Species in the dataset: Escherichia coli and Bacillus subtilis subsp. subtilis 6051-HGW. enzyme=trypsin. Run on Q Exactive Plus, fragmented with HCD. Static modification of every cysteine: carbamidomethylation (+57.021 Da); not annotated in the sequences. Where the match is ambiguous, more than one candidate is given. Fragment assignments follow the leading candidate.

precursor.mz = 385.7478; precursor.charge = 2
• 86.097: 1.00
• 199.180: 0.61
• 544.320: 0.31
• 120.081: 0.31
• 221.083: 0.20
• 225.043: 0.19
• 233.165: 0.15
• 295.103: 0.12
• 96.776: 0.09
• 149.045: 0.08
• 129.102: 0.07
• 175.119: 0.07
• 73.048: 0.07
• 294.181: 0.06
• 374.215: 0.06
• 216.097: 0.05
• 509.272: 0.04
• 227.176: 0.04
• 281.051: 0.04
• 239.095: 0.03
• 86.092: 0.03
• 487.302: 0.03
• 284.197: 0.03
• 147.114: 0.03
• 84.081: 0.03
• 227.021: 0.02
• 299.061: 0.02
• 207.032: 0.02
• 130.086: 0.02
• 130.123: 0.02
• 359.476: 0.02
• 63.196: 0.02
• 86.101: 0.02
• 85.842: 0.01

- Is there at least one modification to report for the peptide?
  Negative.

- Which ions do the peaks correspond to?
  175.119 y1 +R
374.215 y3 +AQ
487.302 y4 +I
544.320 y5 +G
227.176 b2 +LI
284.197 b3 +G
199.180 a2
86.097 imm L/I

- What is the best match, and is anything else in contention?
  LIGIAQR
Chance of being right: 0.85
Close rivals: anything else [0.15]

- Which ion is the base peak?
  Ion: imm L/I. m/z: 86.097. Corresponds to the immonium ion of leucine or isoleucine.

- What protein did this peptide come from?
  Homoserine dehydrogenase (hom, P19582, Bacillus subtilis), residues 248 to 254.

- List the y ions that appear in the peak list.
  y1, y3, y4 and y5.

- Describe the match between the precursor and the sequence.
  With a calculated m/z of 385.7478, the error comes to 0.0 ppm.